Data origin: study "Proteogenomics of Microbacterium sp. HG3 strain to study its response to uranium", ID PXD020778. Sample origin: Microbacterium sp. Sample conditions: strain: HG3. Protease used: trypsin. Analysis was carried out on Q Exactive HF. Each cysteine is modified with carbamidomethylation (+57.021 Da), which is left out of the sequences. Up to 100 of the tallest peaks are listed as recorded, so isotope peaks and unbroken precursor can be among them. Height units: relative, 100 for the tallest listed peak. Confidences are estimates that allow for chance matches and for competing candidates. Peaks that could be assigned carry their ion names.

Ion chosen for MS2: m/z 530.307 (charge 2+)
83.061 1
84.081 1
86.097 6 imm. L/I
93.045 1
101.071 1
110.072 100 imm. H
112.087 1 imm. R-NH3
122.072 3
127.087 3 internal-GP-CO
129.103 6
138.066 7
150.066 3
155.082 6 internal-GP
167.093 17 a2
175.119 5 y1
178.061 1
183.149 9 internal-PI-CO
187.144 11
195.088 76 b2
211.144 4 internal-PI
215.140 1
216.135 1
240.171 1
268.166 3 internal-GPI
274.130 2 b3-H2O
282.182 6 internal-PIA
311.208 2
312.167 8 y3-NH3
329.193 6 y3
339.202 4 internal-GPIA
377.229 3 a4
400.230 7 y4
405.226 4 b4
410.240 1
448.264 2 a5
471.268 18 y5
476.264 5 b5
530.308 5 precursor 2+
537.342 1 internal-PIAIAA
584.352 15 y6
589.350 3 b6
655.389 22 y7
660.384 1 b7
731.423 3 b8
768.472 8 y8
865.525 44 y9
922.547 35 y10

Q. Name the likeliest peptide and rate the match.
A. HGPIAIAAPGR
Chance of being right: 0.85
Also possible: HGPLAIAAPGR - 0.10
These differ only by I and L, which have the same mass.